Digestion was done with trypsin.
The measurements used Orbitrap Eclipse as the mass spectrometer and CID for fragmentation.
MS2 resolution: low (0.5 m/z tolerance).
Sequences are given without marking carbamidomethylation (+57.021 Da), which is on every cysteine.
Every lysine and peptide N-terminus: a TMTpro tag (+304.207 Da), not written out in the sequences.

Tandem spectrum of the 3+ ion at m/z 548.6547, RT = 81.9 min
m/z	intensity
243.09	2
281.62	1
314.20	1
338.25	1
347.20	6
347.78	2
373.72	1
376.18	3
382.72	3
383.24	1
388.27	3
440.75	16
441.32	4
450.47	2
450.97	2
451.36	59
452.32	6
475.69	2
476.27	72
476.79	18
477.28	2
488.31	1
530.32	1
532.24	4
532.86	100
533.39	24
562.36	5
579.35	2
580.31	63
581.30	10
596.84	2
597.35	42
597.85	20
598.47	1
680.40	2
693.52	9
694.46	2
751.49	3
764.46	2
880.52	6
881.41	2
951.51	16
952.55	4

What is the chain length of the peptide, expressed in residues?
Residue count: 9.

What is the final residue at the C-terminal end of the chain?
Lysine, written K.

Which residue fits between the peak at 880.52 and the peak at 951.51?
A gap of 70.99 fits alanine (A), residue mass 71.04.

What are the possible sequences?
FEVAEALEK [99%]

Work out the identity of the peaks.
476.27 -> b6++, 580.31 -> y2, 451.36 -> y1, 440.75 -> b5++, 951.51 -> b6, 693.52 -> y3, 880.52 -> b5, 347.20 -> y3++, 452.32 -> b1, 562.36 -> y2-H2O, 952.55 -> b6 isotope, 376.18 -> b4++, 382.72 -> y4++, 751.49 -> b4, 596.84 -> y8++, 694.46 -> y3 isotope, 881.41 -> b5 isotope

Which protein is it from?
Putative citrate synthase 2 (KY5_3574, A0A291QAD6), residues 270 to 278 (shared; other genes: 1).

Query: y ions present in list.
y1, y2, y3, y4 and y8.